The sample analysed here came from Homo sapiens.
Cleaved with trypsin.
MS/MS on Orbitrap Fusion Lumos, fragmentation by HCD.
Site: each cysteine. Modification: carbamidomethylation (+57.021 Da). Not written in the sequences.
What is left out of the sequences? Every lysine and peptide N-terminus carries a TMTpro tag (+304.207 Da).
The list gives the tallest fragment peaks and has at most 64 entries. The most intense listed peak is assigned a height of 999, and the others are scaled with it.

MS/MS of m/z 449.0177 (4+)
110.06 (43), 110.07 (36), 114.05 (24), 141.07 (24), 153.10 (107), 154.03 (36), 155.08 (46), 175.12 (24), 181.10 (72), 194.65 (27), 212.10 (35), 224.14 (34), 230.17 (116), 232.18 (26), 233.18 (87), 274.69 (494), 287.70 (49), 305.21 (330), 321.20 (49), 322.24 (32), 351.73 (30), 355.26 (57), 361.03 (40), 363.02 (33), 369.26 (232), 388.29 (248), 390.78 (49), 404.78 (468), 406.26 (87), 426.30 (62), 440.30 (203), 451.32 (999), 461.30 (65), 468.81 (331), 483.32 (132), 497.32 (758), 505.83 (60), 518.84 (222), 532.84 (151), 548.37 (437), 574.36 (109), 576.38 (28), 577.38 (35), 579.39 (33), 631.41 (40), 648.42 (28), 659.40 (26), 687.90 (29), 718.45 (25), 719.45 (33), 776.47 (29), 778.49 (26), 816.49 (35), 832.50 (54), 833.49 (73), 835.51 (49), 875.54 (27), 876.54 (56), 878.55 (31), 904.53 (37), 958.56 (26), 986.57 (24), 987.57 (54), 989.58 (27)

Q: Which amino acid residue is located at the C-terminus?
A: Lysine, written K.

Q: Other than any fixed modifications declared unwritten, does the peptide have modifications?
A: Yes, list phosphorylation on T7.

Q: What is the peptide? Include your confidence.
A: KAAGGAT(ph)PK
Match confidence: near certain
Could also be: nothing close

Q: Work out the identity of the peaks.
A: y2++ 274.69 | whole tag 305.21 | y4-H3PO4++ 351.73 | b1++ 369.26 | b2++ 404.78 | b3++ 440.30 | y1+ 451.32 | b4++ 468.81 | b5++ 497.32 | b6++ 532.84 | y2+ 548.37 | b7-H3PO4++ 574.36 | y3-H3PO4+ 631.41 | y6-H3PO4+ 816.49 | y8-H3PO4+ 958.56

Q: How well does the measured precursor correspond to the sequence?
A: The calculated m/z is 449.0180, so the error is -0.7 ppm.

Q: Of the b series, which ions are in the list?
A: b1, b2, b3, b4, b5 and b6.